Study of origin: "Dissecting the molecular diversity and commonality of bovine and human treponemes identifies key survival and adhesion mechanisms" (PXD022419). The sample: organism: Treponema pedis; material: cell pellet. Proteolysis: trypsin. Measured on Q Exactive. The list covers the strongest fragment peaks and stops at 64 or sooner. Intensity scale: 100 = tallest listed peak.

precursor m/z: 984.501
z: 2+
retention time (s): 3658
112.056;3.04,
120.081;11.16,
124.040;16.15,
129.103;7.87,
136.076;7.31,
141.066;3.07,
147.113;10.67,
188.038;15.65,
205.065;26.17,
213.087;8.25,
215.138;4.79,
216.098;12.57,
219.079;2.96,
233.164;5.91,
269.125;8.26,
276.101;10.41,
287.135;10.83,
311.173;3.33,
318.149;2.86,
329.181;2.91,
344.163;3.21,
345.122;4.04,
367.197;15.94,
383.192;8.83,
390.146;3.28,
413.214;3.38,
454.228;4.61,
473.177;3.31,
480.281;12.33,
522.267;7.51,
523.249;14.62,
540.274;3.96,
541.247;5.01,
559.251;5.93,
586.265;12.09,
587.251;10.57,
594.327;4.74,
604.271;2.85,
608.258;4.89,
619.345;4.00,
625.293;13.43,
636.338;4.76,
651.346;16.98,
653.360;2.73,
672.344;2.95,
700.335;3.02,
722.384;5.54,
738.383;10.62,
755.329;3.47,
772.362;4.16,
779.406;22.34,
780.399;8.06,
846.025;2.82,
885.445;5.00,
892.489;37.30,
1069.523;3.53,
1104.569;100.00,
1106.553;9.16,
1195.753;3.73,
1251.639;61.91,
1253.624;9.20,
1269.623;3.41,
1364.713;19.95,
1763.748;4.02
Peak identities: 147.113 is y1, 367.197 is y3, 480.281 is y4, 594.327 is y5, 651.346 is y6, 722.384 is y7, 779.406 is y8, 892.489 is y9, 1104.569 is y11, 1251.639 is y12, 1364.713 is y13, 205.065 is b2, 276.101 is b3, 390.146 is b4, 604.271 is b6, 129.103 is y1-H2O, 141.066 is b2-CH4SO, 473.177 is b5-H2O, 540.274 is b6-CH4SO, 586.265 is b6-H2O, 587.251 is b6-NH3, 653.360 is b7-CH4SO, 700.335 is b7-NH3, 213.087 is int PD, 215.138 is int TL, 216.098 is int NT, 219.079 is int M(ox)A, 269.125 is int ANT-H2O, 287.135 is int ANT, 311.173 is int NTL-H2O, 329.181 is int NTL, 383.192 is int PDLG, 454.228 is int PDLGA, 120.081 is imm(F), 136.076 is imm(Y)
Putative peptide: GM(ox)ANTLIFPDLGAGNIGYK
Est. probability: 0.99
Close rivals: none found
Modifications: oxidation on M2 | Cleavages seen: 14 of 18 | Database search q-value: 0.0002 | Neutral mass: 1966.987 Da | Order not fixed by the main ion series: G1-M2, T5-L6, P9-D10, G17-Y18